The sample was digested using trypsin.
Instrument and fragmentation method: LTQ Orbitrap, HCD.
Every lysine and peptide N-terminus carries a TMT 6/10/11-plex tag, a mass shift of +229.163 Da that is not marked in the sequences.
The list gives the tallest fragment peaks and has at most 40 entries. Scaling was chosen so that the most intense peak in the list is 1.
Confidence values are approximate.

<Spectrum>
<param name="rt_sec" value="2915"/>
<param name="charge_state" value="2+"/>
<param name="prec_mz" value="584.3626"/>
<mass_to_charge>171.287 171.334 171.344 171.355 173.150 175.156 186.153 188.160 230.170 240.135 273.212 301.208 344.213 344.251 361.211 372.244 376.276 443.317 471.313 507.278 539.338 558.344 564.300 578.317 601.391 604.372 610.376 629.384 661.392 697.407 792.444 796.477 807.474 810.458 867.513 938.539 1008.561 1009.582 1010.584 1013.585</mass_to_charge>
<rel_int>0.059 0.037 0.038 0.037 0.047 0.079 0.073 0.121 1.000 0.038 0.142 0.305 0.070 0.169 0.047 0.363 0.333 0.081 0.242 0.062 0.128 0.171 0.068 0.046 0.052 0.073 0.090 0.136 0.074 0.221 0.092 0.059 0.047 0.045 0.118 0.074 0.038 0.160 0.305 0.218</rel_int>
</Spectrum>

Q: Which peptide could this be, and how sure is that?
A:
1. AAVSAYK (confident)

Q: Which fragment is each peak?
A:
- y_1 +K, 376.276
- y_2 +Y, 539.338
- y_3 +A, 610.376
- y_4 +S, 697.407
- y_5 +V, 796.477
- y_6 +A, 867.513
- b_1 +A, 301.208
- b_2 +A, 372.244
- b_3 +V, 471.313
- b_4 +S, 558.344
- b_5 +A, 629.384
- b_6 +Y, 792.444
- a_1, 273.212
- a_2, 344.251
- a_3, 443.317
- a_5, 601.391
- tag ion, 230.170

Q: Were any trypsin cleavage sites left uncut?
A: Missed cleavages: none.

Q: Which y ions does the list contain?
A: y1, y2, y3, y4, y5 and y6.

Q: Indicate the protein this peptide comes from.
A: Peptidyl-tRNA hydrolase 2, mitochondrial (PTRH2, Q9Y3E5), residues 89 to 95.